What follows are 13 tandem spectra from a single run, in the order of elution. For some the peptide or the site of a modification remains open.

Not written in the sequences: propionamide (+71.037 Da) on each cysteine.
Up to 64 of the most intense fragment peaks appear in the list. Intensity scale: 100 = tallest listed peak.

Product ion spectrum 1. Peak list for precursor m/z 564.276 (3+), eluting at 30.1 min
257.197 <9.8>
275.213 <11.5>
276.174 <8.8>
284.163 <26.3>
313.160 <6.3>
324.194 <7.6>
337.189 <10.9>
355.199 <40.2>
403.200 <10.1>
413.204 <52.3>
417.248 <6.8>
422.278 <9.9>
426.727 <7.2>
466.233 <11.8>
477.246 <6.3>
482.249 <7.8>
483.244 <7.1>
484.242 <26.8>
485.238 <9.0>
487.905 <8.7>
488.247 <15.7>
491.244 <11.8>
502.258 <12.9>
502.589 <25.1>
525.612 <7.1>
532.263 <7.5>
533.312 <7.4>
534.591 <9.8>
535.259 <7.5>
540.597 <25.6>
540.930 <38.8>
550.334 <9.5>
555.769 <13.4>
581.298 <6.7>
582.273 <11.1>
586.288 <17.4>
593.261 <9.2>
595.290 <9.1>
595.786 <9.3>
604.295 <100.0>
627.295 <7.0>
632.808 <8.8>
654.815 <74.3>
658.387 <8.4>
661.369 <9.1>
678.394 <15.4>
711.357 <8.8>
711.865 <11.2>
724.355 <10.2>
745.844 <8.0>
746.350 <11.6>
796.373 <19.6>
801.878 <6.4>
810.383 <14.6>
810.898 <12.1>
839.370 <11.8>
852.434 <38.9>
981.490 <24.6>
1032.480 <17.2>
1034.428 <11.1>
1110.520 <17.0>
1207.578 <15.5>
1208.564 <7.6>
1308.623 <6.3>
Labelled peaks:
422.278	y3+
550.334	y4+
678.394	y5+
852.434	y6+
426.727	y6++
981.490	y7+
491.244	y7++
1110.520	y8+
555.769	y8++
1207.578	y9+
604.295	y9++
1308.623	y10+
654.815	y10++
711.357	y11++
810.383	y13++
540.597	y13+++
484.242	b5+
581.298	b6+
839.370	b8+
257.197	y2-H2O+
533.312	y4-NH3+
661.369	y5-NH3+
482.249	y7-H2O++
595.290	y9-H2O++
595.786	y9-NH3++
801.878	y13-NH3++
466.233	b5-H2O+
413.204	internal DT[-18.0106]LT
540.930	y13+++ M+1
711.865	y11++ M+1
Suggested sequence: ADT[-18.0106]LTPEECQQFKK
Est. probability: 55%
Could also be: AD[-18.0106]TLTPEECQQFKK 35%
Localization is not certain.

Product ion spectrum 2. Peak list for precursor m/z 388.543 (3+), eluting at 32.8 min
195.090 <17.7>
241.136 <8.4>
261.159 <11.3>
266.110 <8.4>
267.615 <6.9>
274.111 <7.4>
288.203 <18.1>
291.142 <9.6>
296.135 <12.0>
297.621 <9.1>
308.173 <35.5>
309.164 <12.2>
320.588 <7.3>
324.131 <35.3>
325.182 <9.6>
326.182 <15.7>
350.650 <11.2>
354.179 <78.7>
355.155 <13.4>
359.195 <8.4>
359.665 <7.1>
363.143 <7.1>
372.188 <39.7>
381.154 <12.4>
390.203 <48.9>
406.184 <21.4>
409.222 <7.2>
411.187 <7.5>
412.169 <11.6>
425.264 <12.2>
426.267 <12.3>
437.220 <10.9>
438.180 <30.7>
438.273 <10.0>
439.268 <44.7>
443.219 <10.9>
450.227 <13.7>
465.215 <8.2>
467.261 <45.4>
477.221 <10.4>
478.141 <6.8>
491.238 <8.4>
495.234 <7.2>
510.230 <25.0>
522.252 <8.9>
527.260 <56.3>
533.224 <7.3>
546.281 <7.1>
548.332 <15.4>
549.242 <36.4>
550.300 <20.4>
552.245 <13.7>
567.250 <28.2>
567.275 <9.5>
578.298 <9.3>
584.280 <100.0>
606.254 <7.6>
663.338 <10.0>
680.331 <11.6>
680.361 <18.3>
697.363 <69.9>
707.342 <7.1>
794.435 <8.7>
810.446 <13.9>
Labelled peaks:
261.159	y2+
390.203	y3+
527.260	y4+
584.280	y5+
697.363	y6+
810.446	y7+
354.179	b4+
467.261	b5+
372.188	y3-H2O+
510.230	y4-NH3+
567.250	y5-NH3+
680.331	y6-NH3+
450.227	b5-NH3+
326.182	a4+
439.268	a5+
195.090	internal GH
308.173	internal LGH
324.131	internal GHE
363.143	internal HEN-H2O
381.154	internal HEN
Suggested sequence: PAANILGHENK
Est. probability: 99%
Could also be: none
Cleavages seen: 6 of 10 | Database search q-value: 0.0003 | Cleavage: one end was not made by the enzyme

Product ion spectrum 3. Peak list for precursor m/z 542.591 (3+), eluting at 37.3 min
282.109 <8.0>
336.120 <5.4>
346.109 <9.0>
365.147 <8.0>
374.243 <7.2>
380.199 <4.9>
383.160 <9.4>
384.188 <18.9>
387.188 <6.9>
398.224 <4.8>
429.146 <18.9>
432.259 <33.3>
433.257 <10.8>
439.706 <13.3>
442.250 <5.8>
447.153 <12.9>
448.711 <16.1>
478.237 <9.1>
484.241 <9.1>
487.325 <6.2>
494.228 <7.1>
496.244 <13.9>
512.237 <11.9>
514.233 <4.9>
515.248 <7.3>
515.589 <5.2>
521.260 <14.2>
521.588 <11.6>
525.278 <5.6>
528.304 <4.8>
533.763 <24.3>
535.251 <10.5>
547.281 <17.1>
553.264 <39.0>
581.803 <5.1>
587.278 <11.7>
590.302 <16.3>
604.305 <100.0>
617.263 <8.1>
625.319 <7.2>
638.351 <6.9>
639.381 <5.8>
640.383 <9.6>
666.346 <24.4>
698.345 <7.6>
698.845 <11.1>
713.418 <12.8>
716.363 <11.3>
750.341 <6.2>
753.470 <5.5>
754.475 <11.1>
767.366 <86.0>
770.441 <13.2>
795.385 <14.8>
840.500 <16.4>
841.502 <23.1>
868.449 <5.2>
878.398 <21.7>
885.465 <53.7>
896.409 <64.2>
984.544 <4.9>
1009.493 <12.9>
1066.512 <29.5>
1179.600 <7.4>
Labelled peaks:
432.259	y3+
547.281	y4+
604.305	y5+
767.366	y6+
384.188	y6++
896.409	y7+
448.711	y7++
1009.493	y8+
1066.512	y9+
533.763	y9++
1179.600	y10+
590.302	y10++
698.345	y12++
346.109	b3+
447.153	b4+
617.263	b6+
587.278	y5-NH3+
750.341	y6-NH3+
878.398	y7-H2O+
439.706	y7-H2O++
496.244	y8-H2O++
429.146	b4-H2O+
336.120	internal YGD
387.188	internal DTLG
698.845	y12++ M+1
Suggested sequence: [+27.9949]-AMDTLGIEYGDKER
Est. probability: 85%
Could also be: anything else 15%
Cleavages seen: 10 of 13 | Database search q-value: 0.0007

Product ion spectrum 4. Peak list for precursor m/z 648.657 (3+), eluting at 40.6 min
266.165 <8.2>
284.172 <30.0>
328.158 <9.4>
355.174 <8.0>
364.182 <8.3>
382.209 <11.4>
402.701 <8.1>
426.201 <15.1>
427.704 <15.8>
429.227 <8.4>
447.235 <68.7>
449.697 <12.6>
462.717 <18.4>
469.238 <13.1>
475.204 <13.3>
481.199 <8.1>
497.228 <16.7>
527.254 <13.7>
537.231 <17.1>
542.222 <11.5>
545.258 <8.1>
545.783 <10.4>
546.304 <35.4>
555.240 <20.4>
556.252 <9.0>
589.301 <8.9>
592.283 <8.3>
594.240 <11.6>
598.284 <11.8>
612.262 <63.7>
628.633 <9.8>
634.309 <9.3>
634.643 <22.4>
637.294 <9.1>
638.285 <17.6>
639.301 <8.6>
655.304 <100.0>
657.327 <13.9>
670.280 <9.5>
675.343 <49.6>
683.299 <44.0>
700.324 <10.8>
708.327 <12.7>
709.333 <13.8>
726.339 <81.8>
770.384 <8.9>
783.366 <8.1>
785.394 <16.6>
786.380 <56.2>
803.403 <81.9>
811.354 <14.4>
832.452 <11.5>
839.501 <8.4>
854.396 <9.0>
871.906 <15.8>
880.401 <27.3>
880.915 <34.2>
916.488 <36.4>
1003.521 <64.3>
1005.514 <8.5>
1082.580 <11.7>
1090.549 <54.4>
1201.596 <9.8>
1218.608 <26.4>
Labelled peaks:
284.172	y2+
447.235	y3+
546.304	y4+
675.343	y5+
803.403	y6+
916.488	y7+
1003.521	y8+
1090.549	y9+
545.783	y9++
1218.608	y10+
880.401	y17++
598.284	b7+
655.304	b8+
726.339	b9+
854.396	b10+
429.227	y3-H2O+
657.327	y5-H2O+
785.394	y6-H2O+
786.380	y6-NH3+
1201.596	y10-NH3+
871.906	y17-NH3++
382.209	b5-H2O+
469.238	b6-H2O+
637.294	b8-H2O+
708.327	b9-H2O+
Suggested sequence: AIGSASE[-18.0106]GAQSSLQEVYHK
Est. probability: 35%
Could also be: AIGSAS[-18.0106]EGAQSSLQEVYHK 30%; AIGS[-18.0106]ASEGAQSSLQEVYHK 20%
Localization is not certain.

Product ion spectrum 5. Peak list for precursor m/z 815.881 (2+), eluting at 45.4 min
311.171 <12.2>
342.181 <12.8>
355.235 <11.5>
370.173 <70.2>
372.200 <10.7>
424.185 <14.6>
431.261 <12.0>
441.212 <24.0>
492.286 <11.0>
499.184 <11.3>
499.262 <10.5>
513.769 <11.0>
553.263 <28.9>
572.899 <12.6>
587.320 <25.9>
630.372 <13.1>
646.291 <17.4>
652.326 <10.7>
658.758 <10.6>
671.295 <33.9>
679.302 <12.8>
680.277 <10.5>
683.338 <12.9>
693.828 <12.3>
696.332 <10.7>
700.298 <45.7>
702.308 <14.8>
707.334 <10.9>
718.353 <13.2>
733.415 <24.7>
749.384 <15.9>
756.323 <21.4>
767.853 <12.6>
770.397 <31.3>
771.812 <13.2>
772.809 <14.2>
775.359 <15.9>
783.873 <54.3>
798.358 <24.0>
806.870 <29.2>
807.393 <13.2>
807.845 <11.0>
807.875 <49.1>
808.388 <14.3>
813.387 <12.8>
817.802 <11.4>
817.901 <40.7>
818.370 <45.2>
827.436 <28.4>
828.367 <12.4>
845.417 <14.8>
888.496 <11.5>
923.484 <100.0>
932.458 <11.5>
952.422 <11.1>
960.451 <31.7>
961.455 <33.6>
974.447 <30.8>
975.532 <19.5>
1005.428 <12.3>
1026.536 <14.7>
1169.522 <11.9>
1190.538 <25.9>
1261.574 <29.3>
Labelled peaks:
553.263	y4+
700.298	y5+
813.387	y6+
960.451	y7+
1190.538	y9+
1261.574	y10+
370.173	b4+
441.212	b5+
671.295	b7+
818.370	b8+
749.384	y6-CH4SO+
424.185	b5-NH3+
342.181	a4+
783.873	p-CH4SO++
806.870	p-H2O++
961.455	y7+ M+1
Suggested sequence: PSGQATEFIM[+15.9949]NEYK
Est. probability: 80%
Could also be: anything else 20%

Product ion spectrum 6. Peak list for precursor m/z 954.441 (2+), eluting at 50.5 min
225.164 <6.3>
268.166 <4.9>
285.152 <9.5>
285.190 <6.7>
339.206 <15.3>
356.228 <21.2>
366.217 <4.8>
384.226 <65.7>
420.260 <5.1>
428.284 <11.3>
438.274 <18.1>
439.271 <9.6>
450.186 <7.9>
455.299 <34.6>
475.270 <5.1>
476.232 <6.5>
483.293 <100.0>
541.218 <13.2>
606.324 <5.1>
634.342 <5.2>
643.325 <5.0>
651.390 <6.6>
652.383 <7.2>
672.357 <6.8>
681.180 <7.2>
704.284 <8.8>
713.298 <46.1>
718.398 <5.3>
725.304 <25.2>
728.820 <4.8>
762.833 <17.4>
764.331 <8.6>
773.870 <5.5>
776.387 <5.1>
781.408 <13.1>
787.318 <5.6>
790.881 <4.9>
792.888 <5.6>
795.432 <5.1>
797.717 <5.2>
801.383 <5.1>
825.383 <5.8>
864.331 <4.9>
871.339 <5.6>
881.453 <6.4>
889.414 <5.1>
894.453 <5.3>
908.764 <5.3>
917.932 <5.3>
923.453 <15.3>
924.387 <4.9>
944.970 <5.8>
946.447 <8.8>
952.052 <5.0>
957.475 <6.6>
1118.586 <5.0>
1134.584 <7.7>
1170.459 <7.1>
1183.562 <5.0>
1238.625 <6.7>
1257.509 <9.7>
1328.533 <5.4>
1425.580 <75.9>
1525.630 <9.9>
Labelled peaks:
541.218	y4+
725.304	y6+
1170.459	y10+
1257.509	y11+
1328.533	y12+
1425.580	y13+
713.298	y13++
762.833	y14++
285.152	b4+
384.226	b5+
483.293	b6+
651.390	b8+
795.432	b10+
1183.562	b13+
704.284	y13-H2O++
366.217	b5-H2O+
356.228	a5+
455.299	a6+
268.166	internal VPA
Suggested sequence: GGVAVVPASGDCVPSPCHN
Est. probability: 99%
Could also be: none
Cleavages seen: 9 of 18 | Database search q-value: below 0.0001 | Cleavage: one end was not made by the enzyme

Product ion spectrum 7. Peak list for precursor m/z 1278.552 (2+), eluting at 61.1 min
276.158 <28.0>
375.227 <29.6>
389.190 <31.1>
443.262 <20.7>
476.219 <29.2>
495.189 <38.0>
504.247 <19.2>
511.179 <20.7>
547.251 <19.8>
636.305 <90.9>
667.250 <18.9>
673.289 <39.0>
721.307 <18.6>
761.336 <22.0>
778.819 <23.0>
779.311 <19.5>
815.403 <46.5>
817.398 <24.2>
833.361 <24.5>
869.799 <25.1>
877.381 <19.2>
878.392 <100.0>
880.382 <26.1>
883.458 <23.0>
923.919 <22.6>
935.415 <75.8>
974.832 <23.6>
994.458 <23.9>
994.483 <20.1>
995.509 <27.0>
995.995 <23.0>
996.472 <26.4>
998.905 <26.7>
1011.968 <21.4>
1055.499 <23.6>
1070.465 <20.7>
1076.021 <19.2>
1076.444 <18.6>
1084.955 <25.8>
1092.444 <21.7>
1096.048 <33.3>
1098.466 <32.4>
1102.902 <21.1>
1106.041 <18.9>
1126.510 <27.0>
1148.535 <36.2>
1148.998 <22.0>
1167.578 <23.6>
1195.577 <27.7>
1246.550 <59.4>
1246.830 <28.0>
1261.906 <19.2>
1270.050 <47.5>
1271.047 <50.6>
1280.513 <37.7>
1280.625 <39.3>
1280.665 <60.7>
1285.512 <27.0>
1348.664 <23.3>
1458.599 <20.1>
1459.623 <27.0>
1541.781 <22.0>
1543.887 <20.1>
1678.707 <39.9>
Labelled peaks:
276.158	y2+
375.227	y3+
1070.465	y9+
1458.599	y13+
1678.707	y15+
389.190	b3+
476.219	b4+
779.311	b7+
878.392	b8+
935.415	b9+
1098.466	b10+
721.307	y13-NH3++
880.382	y16-H2O++
1246.550	p-CH4SO++
1270.050	p-NH3++
Suggested sequence: IM[+15.9949]QSSSEVGYDAMAGDFVNM[+31.9898]VEK
Est. probability: 25%
Could also be: IM[+15.9949]QSSSEVGYDAM[+31.9898]AGDFVNMVEK 10%; anything else 65%
Localization is not certain.

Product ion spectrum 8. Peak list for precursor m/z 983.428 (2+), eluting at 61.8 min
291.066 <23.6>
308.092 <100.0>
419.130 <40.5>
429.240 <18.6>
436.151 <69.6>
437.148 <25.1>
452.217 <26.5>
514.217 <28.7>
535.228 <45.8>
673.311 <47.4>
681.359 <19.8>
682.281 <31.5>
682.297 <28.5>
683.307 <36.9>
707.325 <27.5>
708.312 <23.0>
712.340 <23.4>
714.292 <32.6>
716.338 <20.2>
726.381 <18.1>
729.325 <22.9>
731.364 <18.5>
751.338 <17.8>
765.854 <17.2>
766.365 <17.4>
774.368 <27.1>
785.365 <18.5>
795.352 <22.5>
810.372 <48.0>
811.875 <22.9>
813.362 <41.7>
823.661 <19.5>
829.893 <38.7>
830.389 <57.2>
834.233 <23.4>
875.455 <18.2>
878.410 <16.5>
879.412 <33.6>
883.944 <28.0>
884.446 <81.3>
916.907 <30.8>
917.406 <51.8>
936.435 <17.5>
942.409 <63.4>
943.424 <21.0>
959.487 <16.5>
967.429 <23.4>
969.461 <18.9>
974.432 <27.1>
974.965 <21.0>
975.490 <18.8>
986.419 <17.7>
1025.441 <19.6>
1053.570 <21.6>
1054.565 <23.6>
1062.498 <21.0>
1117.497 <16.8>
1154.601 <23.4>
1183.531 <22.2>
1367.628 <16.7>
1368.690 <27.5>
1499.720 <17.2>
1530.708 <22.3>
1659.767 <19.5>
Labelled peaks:
308.092	y2+
436.151	y3+
535.228	y4+
682.281	y5+
942.409	b8+
1183.531	b11+
1530.708	b14+
765.854	b14++
829.893	b15++
916.907	b16++
419.130	y3-NH3+
810.372	b7-NH3+
1062.498	b10-CH4SO+
707.325	b13-H2O++
974.432	p-H2O++
830.389	b15++ M+1
917.406	b16++ M+1
Suggested sequence: GPQLFHM[+15.9949]DPSGTFVQCD
Est. probability: 80%
Could also be: anything else 20%

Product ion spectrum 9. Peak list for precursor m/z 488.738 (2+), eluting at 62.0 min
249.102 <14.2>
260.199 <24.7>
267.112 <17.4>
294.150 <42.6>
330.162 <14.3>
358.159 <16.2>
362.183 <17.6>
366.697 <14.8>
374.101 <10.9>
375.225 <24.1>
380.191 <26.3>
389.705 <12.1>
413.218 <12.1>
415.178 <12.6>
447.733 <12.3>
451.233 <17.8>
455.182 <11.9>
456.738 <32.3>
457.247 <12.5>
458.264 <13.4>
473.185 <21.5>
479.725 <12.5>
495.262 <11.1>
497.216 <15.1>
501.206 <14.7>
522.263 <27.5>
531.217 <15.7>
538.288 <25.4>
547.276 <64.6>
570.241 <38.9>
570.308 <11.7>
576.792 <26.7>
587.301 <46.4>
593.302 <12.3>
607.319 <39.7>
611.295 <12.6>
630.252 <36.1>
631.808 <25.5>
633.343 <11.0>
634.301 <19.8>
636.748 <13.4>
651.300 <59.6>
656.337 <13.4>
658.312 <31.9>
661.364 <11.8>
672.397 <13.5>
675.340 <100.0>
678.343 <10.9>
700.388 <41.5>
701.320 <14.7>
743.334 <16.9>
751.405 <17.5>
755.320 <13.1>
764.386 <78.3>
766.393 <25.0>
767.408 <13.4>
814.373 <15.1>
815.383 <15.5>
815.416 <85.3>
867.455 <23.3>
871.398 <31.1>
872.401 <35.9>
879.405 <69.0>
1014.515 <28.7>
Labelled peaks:
294.150	y2+
522.263	y4+
651.300	y5+
764.386	y6+
879.405	y7+
570.241	b5+
458.264	y4-CH4SO+
587.301	y5-CH4SO+
700.388	y6-CH4SO+
815.416	y7-CH4SO+
456.738	p-CH4SO++
479.725	p-H2O++
358.159	internal DLE
473.185	internal DLED
Suggested sequence: PDLEDLM[+15.9949]K
Est. probability: 99%
Could also be: none
Cleavages seen: 6 of 7 | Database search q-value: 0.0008 | Cleavage: one end was not made by the enzyme

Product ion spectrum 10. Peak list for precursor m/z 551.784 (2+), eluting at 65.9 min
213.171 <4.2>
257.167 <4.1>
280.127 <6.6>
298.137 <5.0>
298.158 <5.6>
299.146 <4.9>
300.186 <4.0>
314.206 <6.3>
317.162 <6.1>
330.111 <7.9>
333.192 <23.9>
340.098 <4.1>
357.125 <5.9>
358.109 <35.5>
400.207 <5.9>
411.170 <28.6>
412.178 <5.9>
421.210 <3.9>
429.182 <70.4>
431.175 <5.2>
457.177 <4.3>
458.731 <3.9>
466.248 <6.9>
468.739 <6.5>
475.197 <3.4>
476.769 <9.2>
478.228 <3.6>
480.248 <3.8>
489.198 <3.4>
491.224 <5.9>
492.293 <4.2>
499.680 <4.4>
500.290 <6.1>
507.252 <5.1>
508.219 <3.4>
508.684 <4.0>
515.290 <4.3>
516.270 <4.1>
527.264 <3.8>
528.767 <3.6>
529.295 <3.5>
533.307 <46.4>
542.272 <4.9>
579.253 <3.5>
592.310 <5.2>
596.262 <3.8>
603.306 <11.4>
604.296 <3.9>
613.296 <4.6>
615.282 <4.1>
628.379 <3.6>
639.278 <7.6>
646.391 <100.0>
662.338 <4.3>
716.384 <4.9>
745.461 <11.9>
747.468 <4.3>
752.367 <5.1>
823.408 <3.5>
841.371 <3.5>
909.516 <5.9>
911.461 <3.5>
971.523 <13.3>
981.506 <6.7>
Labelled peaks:
333.192	y2+
533.307	y4+
646.391	y5+
745.461	y6+
971.523	y8+
358.109	b3+
457.177	b4+
515.290	y4-H2O+
628.379	y5-H2O+
340.098	b3-H2O+
639.278	b6-H2O+
752.367	b7-H2O+
330.111	a3+
429.182	a4+
314.206	internal ISL
500.290	internal ISLW
Suggested sequence: MN[-17.0265]EVISLWK
Est. probability: 70%
Could also be: anything else 30%

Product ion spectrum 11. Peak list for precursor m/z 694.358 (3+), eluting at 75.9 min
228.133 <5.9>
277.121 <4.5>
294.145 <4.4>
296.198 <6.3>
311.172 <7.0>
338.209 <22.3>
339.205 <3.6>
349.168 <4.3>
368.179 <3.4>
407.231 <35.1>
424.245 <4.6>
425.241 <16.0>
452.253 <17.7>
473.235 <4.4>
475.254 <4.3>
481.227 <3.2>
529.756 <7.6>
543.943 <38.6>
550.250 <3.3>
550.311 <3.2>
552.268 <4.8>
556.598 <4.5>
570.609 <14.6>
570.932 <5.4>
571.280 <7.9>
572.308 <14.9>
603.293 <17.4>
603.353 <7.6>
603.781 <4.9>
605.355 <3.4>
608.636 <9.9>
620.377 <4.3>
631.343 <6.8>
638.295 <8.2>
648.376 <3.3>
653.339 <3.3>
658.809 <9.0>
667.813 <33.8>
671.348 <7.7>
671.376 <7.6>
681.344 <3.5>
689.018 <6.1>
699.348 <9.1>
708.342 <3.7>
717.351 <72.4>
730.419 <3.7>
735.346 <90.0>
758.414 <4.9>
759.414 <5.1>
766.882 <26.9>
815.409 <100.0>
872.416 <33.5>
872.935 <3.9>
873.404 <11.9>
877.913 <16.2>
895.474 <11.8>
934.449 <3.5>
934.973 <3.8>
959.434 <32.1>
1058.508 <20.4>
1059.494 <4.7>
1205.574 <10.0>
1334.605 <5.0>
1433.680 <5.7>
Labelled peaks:
349.168	y2+
638.295	y5+
735.346	y6+
368.179	y6++
872.416	y7+
959.434	y8+
1058.508	y9+
529.756	y9++
1205.574	y10+
603.293	y10++
1334.605	y11+
667.813	y11++
1433.680	y12+
717.351	y12++
766.882	y13++
815.409	y14++
338.209	b3+
452.253	b4+
648.376	b6+
658.809	y11-H2O++
708.342	y12-H2O++
631.343	b6-NH3+
730.419	b7-NH3+
620.377	a6+
228.133	internal LN
277.121	internal EF
296.198	internal PVV
311.172	internal NPV
425.241	internal PVVE
475.254	internal VVEF
572.308	internal PVVEF
671.376	internal PVVEFV
Suggested sequence: [-18.0106]-ELLNPVVEFVSHPSTTCR
Est. probability: 70%
Could also be: anything else 30%

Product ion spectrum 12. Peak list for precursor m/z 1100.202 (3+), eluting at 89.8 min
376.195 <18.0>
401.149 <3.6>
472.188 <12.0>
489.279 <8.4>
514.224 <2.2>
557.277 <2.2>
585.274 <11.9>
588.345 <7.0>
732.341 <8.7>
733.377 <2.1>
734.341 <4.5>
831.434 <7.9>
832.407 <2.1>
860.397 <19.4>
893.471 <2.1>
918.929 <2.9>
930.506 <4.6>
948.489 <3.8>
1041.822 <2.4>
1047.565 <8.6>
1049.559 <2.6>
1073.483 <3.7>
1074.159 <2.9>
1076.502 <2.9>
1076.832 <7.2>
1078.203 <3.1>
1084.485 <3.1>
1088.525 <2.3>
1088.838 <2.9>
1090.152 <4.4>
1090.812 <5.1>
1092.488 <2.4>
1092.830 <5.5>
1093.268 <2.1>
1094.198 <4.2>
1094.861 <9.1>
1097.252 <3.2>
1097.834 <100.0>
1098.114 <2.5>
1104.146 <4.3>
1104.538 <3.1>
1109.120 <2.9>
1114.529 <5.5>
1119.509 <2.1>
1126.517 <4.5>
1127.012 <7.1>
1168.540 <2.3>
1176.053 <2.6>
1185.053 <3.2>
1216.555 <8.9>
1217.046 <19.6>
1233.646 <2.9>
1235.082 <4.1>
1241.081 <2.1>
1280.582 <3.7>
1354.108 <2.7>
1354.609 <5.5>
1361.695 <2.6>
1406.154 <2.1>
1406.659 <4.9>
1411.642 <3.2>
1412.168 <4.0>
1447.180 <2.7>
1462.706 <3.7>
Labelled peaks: none
Suggested sequence: no peptide assigned

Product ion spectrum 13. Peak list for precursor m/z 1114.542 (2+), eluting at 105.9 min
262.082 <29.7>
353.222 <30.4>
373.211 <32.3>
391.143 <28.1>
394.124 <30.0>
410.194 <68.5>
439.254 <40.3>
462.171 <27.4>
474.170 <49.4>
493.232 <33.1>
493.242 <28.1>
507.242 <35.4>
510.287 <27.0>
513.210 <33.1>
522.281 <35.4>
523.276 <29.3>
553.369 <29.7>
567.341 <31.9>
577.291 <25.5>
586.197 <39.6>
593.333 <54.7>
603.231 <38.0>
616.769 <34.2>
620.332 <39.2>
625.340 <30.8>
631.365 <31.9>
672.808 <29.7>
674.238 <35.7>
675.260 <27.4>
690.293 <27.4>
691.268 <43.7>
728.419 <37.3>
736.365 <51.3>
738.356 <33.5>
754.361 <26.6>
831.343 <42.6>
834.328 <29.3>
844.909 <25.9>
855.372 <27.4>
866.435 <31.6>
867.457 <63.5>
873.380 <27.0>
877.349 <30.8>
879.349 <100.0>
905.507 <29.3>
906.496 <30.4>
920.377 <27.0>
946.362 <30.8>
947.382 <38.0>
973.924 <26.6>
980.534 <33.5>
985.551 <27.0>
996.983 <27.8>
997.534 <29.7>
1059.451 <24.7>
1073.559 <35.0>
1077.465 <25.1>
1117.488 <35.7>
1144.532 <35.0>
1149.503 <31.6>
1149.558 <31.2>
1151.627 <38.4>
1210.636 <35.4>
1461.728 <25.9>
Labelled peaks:
410.194	y3+
523.276	y4+
866.435	y7+
1151.627	y10+
262.082	b2+
691.268	b6+
877.349	b7+
1077.465	b9+
474.170	b4-H2O+
674.238	b6-NH3+
946.362	b8-H2O+
1059.451	b9-H2O+
Suggested sequence: SCETQAWSIATILETLYDL
Est. probability: 90%
Could also be: none
Cleavages seen: 7 of 18 | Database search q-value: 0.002 | Cleavage: one end was not made by the enzyme

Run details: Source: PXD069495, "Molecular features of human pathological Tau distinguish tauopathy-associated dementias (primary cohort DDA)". The sample comes from Homo sapiens. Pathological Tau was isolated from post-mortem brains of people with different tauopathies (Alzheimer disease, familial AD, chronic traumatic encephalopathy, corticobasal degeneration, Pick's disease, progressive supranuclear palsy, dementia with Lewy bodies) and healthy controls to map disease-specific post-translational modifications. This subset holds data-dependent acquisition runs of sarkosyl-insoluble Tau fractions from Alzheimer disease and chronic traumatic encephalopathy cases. Sample details: material: cerebral cortex; clinical group: chronic traumatic encephalopathy; extract: sarkosyl-insoluble fraction. Digestion of the proteins employed trypsin. The spectra were recorded on timsTOF Pro.